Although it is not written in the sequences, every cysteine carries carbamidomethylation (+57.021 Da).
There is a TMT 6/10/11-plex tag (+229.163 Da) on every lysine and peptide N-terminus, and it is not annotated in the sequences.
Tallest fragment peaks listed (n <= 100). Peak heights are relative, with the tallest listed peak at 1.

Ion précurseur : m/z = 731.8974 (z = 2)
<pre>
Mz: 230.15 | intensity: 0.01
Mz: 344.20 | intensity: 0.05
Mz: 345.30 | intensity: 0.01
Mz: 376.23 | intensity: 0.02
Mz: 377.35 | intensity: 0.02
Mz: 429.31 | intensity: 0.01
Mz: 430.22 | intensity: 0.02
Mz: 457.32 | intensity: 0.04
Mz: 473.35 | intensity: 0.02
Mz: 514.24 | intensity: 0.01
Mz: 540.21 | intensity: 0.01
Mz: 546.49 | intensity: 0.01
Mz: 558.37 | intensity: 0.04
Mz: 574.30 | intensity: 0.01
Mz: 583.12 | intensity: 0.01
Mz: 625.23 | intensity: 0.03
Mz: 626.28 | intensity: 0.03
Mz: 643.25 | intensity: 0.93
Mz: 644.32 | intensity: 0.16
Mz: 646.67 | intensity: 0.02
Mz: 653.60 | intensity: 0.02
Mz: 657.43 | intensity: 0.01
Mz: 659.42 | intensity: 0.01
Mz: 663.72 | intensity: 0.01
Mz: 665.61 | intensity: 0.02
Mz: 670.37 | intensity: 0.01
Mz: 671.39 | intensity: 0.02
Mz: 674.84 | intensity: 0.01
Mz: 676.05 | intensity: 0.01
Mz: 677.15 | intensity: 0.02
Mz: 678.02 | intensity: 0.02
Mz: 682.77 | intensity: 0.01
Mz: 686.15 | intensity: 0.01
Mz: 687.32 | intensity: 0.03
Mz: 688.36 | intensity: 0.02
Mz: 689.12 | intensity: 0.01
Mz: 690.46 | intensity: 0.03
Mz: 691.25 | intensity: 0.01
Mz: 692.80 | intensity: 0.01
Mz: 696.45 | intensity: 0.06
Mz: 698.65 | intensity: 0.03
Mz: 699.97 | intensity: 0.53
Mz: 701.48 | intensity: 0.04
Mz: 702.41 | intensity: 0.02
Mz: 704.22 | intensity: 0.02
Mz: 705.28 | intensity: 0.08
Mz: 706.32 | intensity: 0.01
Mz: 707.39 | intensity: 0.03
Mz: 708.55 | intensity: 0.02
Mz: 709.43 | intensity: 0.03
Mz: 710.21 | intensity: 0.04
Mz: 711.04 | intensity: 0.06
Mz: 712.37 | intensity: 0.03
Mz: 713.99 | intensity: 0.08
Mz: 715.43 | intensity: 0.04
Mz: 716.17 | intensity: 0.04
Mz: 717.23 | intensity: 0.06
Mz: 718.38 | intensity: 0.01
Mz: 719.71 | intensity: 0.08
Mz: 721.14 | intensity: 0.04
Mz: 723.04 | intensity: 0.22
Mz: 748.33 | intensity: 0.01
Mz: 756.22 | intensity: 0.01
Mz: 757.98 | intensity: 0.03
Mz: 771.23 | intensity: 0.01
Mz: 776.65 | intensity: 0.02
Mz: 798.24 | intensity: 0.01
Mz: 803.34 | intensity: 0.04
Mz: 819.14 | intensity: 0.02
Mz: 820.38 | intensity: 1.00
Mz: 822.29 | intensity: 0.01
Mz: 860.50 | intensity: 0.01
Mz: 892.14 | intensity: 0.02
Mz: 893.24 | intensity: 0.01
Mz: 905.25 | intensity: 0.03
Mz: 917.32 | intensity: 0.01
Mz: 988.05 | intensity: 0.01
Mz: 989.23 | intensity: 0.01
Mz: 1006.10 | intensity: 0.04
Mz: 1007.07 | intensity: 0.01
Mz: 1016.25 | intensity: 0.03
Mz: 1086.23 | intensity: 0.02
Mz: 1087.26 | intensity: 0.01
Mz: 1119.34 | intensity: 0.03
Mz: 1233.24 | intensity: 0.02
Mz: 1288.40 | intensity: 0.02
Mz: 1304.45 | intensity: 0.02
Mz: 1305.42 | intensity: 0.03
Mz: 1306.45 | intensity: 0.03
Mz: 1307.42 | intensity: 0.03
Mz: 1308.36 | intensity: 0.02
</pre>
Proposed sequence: NLTFDPVSANR
Reliability: 0.99
Modified residues: only the fixed ones | Formula: C61[13C]4H104N17[15N]O20 | Calculated monoisotopic mass: 1461.7779 Da | Precursor error: +1.6 ppm | Explained intensity: 55% | Backbone bonds with an ion: 5 of 10 | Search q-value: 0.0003 | Protein match: E3 ubiquitin-protein ligase TRIM65 (TRIM65, Q6PJ69) | Location: 332-342 | Protein's organism: Homo sapiens
What each peak is: b1 = 344.20, b2 = 457.32, b3 = 558.37, y6-H2O = 625.23, y6-NH3 = 626.28, y6 = 643.25, y6 iso1 = 644.32, b4-H2O = 687.32, b4 = 705.28, b4 iso1 = 706.32, prec-H2O²⁺ = 723.04, b5-NH3 = 803.34, b5 = 820.38, y8 = 905.25, y10 = 1119.34

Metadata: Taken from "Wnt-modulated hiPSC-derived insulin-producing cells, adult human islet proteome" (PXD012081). Organism(s): Homo sapiens. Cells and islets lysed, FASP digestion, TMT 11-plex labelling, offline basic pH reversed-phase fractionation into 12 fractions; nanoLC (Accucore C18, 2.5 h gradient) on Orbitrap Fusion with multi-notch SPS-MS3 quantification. Experimental condition: run type: fraction series; material: hiPSC-derived pancreatic endocrine cells and adult pancreatic islets (mixed in TMT pool); extract: basic pH reversed-phase peptide fraction. The enzyme used for digestion was trypsin. Mass spectrometer Orbitrap Fusion, fragmentation CID. The fragment scans are low resolution (about ±0.5 m/z).